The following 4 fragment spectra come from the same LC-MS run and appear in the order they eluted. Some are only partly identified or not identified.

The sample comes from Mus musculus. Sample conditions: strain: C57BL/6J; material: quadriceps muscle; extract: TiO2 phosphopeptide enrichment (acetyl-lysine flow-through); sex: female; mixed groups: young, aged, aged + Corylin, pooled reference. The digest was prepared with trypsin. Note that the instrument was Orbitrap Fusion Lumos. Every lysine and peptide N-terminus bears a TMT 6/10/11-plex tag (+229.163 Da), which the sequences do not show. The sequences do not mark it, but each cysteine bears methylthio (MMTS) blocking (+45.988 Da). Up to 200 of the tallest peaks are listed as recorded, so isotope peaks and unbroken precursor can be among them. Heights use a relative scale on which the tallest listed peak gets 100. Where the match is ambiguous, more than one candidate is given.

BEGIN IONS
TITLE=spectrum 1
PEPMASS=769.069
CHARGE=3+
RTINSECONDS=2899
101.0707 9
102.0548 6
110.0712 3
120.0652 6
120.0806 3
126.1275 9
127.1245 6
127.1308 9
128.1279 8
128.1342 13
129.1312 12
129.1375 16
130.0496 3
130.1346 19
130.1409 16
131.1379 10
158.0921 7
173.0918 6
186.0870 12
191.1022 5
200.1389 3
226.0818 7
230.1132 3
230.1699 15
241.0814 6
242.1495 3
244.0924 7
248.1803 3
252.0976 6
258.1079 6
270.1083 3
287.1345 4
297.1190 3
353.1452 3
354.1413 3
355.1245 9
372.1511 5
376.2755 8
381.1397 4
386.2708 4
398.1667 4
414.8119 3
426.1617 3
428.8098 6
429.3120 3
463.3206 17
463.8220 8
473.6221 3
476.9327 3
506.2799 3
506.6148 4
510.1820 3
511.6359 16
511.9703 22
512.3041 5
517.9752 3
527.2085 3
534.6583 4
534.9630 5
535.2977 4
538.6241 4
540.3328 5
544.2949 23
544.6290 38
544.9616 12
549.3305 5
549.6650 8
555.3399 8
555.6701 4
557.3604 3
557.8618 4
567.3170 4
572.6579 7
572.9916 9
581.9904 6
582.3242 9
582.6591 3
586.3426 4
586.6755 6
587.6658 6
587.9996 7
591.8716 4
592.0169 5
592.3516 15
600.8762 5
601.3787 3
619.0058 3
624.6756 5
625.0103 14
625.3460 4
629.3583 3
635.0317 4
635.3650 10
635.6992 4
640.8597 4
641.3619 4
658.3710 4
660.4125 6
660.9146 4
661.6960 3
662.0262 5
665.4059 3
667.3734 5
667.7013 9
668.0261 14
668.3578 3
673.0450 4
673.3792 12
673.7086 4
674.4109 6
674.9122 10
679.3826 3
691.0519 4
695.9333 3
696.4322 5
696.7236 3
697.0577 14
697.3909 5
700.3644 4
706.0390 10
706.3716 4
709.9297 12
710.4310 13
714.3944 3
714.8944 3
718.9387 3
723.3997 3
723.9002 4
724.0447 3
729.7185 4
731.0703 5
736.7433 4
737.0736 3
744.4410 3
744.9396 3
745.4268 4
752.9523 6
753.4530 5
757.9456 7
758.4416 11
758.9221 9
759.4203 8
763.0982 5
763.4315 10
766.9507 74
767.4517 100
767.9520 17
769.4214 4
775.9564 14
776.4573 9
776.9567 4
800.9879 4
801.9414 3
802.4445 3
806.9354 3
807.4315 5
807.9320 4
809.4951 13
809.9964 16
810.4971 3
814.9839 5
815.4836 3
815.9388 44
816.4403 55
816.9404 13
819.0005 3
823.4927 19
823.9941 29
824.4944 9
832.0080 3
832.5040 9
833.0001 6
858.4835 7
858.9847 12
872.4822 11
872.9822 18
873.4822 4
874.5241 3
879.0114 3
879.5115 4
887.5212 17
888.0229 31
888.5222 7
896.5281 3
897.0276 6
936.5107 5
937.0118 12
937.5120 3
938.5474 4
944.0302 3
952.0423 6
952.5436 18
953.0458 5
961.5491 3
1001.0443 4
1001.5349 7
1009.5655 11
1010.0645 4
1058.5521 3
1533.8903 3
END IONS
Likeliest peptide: RLKS(+79.97)STSFANIQENAT [likely] or RLKSSTS(+79.97)FANIQENAT [long shot] or RLKSS(+79.97)TSFANIQENAT [long shot] or RLKSST(+79.97)SFANIQENAT [long shot]
Protein: Osteopetrosis-associated transmembrane protein 1 (Ostm1, Q8BGT0) | Measured neutral mass: 2304.185 Da
Fragment assignments for the first candidate: Q immonium = 101.07 | y1-H2O = 102.05 | y1 = 120.07 | F immonium = 120.08 | reporter ion = 126.13 | reporter ion = 127.12 | reporter ion = 127.13 | reporter ion = 128.13 | reporter ion = 128.13 | reporter ion = 129.13 | reporter ion = 129.14 | reporter ion = 130.13 | reporter ion = 130.14 | reporter ion = 131.14 | y2-H2O = 173.09 | y2 = 191.10 | tag ion = 230.17 | y3-H2O = 287.13 | internal QEN-H2O = 354.14 | internal QEN = 372.15 | b1 = 386.27 | b3++ = 428.81 | b3++ 13C = 429.31 | b4-H3PO4++ = 463.32 | b4-H3PO4++ 13C = 463.82 | b6-H3PO4++ = 557.36 | b7-H3PO4++ = 600.88 | b7-H3PO4++ 13C = 601.38 | b7-H2O++ = 640.86 | b7-H2O++ 13C = 641.36 | b8-H3PO4++ = 674.41 | b8-H3PO4++ 13C = 674.91 | b9-H3PO4++ = 709.93 | b9-H3PO4++ 13C = 710.43 | b8-H2O++ = 714.39 | b8-H2O++ 13C = 714.89 | b8++ = 723.40 | b8++ 13C = 723.90 | b9++ = 758.92 | b9++ 13C = 759.42 | b10-H3PO4++ = 766.95 | b10-H3PO4++ 13C = 767.45 | b10-H3PO4++ 13C2 = 767.95 | b10-H2O++ = 806.94 | b10-NH3++ = 807.43 | b10-NH3++ 13C = 807.93 | b10++ = 815.94 | b10++ 13C = 816.44 | b10++ 13C2 = 816.94 | b11-H3PO4++ = 823.49 | b11-H3PO4++ 13C = 823.99 | b11-H3PO4++ 13C2 = 824.49 | b11++ = 872.48 | b11++ 13C = 872.98 | b11++ 13C2 = 873.48 | b12-H3PO4++ = 887.52 | b12-H3PO4++ 13C = 888.02 | b12-H3PO4++ 13C2 = 888.52 | b12++ = 936.51 | b12++ 13C = 937.01 | b12++ 13C2 = 937.51 | b13-H3PO4++ = 952.04

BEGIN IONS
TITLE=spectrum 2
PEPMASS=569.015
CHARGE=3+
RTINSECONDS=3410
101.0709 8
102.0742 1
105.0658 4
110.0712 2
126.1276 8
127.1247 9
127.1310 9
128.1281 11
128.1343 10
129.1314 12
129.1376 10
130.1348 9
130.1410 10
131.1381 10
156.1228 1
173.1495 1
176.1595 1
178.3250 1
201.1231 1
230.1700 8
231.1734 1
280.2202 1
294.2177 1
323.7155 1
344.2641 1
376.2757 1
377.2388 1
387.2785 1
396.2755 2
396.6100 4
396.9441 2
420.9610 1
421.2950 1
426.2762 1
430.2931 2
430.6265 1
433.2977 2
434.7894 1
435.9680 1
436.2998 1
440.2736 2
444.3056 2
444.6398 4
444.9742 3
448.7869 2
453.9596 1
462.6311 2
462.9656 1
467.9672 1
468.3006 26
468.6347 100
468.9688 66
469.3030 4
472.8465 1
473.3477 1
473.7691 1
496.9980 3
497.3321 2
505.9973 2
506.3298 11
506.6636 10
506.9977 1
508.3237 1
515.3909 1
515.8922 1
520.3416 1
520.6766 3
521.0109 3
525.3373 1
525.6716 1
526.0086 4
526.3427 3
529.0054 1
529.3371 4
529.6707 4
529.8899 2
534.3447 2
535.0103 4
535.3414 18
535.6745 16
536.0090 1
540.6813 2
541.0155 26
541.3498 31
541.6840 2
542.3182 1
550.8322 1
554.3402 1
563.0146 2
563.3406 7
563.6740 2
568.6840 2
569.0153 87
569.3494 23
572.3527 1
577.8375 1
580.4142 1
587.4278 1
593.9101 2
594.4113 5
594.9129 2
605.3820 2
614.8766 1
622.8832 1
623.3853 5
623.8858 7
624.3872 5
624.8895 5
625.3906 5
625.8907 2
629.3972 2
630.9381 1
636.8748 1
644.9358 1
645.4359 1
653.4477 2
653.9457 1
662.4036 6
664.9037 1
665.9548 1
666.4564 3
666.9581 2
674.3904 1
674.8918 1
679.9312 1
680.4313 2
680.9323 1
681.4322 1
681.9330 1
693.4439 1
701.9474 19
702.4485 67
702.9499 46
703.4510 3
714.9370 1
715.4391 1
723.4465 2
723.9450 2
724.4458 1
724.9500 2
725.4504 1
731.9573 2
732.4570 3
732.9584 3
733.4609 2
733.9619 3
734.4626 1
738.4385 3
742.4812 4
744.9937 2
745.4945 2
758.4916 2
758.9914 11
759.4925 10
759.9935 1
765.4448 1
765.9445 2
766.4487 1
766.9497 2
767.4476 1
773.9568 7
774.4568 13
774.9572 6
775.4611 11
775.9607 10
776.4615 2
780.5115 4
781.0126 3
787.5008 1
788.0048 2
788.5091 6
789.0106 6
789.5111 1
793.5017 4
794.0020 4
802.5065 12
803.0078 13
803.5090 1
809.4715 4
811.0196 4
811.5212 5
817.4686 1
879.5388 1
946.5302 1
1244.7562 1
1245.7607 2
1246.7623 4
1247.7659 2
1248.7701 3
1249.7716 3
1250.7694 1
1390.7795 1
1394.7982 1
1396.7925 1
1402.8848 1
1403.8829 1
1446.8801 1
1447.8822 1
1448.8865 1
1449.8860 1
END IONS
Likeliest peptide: FIRIHFGATGK [very likely]
Backbone bonds with an ion: 9 of 10 | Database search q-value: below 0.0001 | Measured neutral mass: 1704.023 Da
Fragment assignments: H immonium = 110.07 | reporter ion = 126.13 | reporter ion = 127.12 | reporter ion = 127.13 | reporter ion = 128.13 | reporter ion = 128.13 | reporter ion = 129.13 | reporter ion = 129.14 | reporter ion = 130.13 | reporter ion = 130.14 | reporter ion = 131.14 | tag ion = 230.17 | tag ion 13C = 231.17 | b3++ = 323.72 | y1 = 376.28 | b1 = 377.24 | y2 = 433.30 | b5-NH3++ = 440.27 | b5++ = 448.79 | y7++ = 473.77 | y3 = 534.34 | b7-NH3++ = 542.32 | b7++ = 550.83 | precursor-H2O+++ = 563.01 | precursor-NH3+++ = 563.34 | precursor-NH3+++ 13C = 563.67 | precursor+++ = 569.02 | precursor+++ 13C = 569.35 | b8-NH3++ = 577.84 | y4 = 605.38 | b3-NH3 = 629.40 | b9++ = 636.87 | y5 = 662.40 | y10++ = 664.90 | b4-NH3 = 742.48 | y6 = 809.47 | b5-NH3 = 879.54 | y7 = 946.53

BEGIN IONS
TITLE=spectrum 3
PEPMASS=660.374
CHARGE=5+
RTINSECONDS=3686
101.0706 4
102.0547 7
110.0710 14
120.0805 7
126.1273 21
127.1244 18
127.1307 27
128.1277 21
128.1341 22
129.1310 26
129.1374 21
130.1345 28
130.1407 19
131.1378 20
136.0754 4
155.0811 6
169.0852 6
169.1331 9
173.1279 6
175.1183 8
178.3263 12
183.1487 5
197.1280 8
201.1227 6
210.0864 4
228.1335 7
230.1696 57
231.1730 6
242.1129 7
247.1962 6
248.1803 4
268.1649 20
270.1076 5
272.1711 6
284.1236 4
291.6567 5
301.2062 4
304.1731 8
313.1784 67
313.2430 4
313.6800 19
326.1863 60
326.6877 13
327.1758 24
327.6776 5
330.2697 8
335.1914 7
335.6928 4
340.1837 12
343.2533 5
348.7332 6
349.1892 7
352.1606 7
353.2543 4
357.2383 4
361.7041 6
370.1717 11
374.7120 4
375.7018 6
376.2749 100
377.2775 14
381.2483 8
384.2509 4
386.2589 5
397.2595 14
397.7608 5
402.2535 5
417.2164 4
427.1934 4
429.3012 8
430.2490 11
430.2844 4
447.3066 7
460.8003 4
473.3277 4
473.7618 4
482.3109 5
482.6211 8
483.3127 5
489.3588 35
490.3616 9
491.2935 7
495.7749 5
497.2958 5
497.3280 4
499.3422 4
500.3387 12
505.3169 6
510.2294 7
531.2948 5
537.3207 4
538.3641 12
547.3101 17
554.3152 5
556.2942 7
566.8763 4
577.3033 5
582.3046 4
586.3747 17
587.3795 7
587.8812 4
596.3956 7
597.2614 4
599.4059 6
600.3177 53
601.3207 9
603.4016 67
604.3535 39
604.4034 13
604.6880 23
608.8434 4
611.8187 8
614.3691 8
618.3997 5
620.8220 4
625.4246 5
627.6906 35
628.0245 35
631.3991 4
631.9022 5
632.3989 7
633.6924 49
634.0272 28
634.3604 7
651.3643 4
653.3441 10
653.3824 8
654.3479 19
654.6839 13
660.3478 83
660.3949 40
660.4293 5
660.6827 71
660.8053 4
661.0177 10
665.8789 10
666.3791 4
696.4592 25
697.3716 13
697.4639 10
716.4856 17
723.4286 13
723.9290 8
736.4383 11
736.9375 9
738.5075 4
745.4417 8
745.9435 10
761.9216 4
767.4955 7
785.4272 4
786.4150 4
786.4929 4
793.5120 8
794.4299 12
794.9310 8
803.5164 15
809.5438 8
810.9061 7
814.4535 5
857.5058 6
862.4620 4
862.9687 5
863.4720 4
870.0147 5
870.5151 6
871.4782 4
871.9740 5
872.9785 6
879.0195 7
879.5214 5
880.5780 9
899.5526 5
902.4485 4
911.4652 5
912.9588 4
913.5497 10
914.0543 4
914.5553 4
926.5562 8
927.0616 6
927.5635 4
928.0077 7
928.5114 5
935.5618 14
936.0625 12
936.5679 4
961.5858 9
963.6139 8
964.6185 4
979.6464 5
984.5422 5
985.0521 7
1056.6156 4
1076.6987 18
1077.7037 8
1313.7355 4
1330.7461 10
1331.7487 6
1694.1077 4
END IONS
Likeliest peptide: AETS(+79.97)PPPVAAKPVALPGSQGTSLNLK [very likely]
Backbone bonds with an ion: 12 of 25 | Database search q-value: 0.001 | Protein: Cordon-bleu protein-like 1 (Cobll1, Q3UMF0) | Measured neutral mass: 3296.834 Da
Fragment assignments: Q immonium = 101.07 | E immonium = 102.05 | reporter ion = 126.13 | reporter ion = 127.12 | reporter ion = 127.13 | reporter ion = 128.13 | reporter ion = 128.13 | reporter ion = 129.13 | reporter ion = 129.14 | reporter ion = 130.13 | reporter ion = 130.14 | reporter ion = 131.14 | tag ion = 230.17 | tag ion 13C = 231.17 | internal PGS = 242.11 | internal PVA = 268.16 | b1 = 301.21 | internal PGSQ = 370.17 | y1 = 376.27 | y1 13C = 377.28 | internal PVAL = 381.25 | a2 = 402.25 | internal PGSQG = 427.19 | b2 = 430.25 | y2 = 489.36 | y2 13C = 490.36 | internal AAK = 500.34 | b3 = 531.29 | y23^5 = 554.32 | y3-NH3 = 586.37 | y3-NH3 13C = 587.38 | internal VAAK = 599.41 | b4-H3PO4 = 600.32 | b4-H3PO4 13C = 601.32 | y3 = 603.40 | y3 13C = 604.40 | y10-NH3++ = 608.84 | internal AKPV = 625.42 | y11++ = 665.88 | y11++ 13C = 666.38 | internal PVAAK = 696.46 | b5-H3PO4 = 697.37 | internal PVAAK 13C = 697.46 | y4 = 716.49 | b11-H3PO4++ = 745.44 | b11-H3PO4++ 13C = 745.94 | b11-H2O++ = 785.43 | y5-NH3 = 786.49 | internal PPVAAK = 793.51 | b11++ = 794.43 | b11++ 13C = 794.93 | y5 = 803.52 | b14-H3PO4++ = 879.02 | b14-H3PO4++ 13C = 879.52 | b14++ = 928.01 | b14++ 13C = 928.51 | b15-H3PO4++ = 935.56 | b15-H3PO4++ 13C = 936.06 | b15-H3PO4++ 13C2 = 936.57 | y7 = 961.59 | b15++ = 984.54 | b15++ 13C = 985.05 | y11 = 1330.75 | y11 13C = 1331.75

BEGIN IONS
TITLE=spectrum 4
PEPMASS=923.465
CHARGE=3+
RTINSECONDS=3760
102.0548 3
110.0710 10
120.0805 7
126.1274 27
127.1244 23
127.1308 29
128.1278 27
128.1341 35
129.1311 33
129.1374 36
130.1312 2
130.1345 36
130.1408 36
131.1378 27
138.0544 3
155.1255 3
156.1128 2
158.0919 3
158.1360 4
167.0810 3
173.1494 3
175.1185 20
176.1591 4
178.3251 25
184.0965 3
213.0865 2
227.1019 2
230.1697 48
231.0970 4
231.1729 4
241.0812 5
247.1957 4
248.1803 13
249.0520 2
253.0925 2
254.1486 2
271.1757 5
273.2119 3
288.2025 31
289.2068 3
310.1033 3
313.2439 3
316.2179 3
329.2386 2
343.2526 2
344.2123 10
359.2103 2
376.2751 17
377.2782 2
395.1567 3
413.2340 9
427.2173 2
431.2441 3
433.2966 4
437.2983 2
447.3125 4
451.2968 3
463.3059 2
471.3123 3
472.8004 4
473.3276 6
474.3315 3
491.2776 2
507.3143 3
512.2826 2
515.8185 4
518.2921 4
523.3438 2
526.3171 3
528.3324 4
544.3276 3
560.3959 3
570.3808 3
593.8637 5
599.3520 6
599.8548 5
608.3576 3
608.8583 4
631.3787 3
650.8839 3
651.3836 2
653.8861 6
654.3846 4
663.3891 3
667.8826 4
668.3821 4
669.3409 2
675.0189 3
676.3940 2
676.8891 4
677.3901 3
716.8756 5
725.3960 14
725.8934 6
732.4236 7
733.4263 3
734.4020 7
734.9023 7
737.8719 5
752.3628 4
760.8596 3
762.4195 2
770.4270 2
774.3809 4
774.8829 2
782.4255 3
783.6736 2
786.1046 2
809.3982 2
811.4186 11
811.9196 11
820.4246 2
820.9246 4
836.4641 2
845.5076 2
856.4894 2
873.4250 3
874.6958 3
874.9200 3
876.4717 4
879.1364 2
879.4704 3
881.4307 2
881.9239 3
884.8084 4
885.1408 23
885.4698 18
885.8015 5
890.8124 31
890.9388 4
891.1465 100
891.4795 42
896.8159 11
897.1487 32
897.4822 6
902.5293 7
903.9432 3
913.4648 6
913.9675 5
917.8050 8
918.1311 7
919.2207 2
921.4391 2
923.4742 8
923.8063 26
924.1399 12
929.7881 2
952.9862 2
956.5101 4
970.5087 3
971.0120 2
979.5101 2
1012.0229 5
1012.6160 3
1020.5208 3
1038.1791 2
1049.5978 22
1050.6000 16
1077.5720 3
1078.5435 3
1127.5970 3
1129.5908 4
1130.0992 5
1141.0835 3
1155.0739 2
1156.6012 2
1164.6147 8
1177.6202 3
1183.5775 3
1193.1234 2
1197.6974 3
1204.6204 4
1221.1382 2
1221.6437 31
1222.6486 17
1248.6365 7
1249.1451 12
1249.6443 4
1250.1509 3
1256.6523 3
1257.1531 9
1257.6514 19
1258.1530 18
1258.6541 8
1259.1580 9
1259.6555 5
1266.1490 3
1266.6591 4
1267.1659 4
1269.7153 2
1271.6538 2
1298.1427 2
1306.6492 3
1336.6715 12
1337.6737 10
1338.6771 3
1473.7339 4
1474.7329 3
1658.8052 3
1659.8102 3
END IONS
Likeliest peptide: NS(+79.97)LKEANHDGDFGITLTELR [very likely]
Backbone bonds with an ion: 16 of 19 | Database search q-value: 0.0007 | Protein: Plasma membrane calcium-transporting ATPase 1 (Atp2b1, G5E829) | Measured neutral mass: 2767.373 Da
Fragment assignments: E immonium = 102.05 | H immonium = 110.07 | F immonium = 120.08 | reporter ion = 126.13 | reporter ion = 127.12 | reporter ion = 127.13 | reporter ion = 128.13 | reporter ion = 128.13 | reporter ion = 129.13 | reporter ion = 129.14 | reporter ion = 130.13 | reporter ion = 130.13 | reporter ion = 130.14 | reporter ion = 131.14 | y1-NH3 = 158.09 | y1 = 175.12 | tag ion = 230.17 | tag ion 13C = 231.17 | y2-NH3 = 271.18 | y2 = 288.20 | y2 13C = 289.21 | a1 = 316.22 | b1 = 344.21 | b2-H3PO4 = 413.23 | b4++ = 491.28 | y4 = 518.29 | b3-H3PO4 = 526.32 | b7-H3PO4++ = 599.35 | b7-H3PO4++ 13C = 599.85 | y5 = 631.38 | b8-H3PO4++ = 667.88 | b8-H3PO4++ 13C = 668.38 | b8++ = 716.88 | b9-H3PO4++ = 725.40 | b9-H3PO4++ 13C = 725.89 | y6 = 732.42 | y6 13C = 733.43 | b9++ = 774.38 | b9++ 13C = 774.88 | b11-H3PO4++ = 811.42 | b11-H3PO4++ 13C = 811.92 | y7 = 845.51 | precursor-H3PO4+++ = 890.81 | y8 = 902.53 | b13-H3PO4++ = 913.46 | b13-H3PO4++ 13C = 913.97 | precursor+++ = 923.47 | b5-H3PO4 = 1012.62 | b15-H3PO4++ = 1020.52 | y9 = 1049.60 | y9 13C = 1050.60 | b17-H3PO4++ = 1127.60 | y18++ = 1129.59 | y18++ 13C = 1130.10 | y10 = 1164.61 | b7-H3PO4 = 1197.70 | y11-NH3 = 1204.62 | y11 = 1221.64 | y11 13C = 1222.65 | y12 = 1336.67 | y12 13C = 1337.67 | y12 13C2 = 1338.68 | y13 = 1473.73 | y13 13C = 1474.73 | y15 = 1658.81 | y15 13C = 1659.81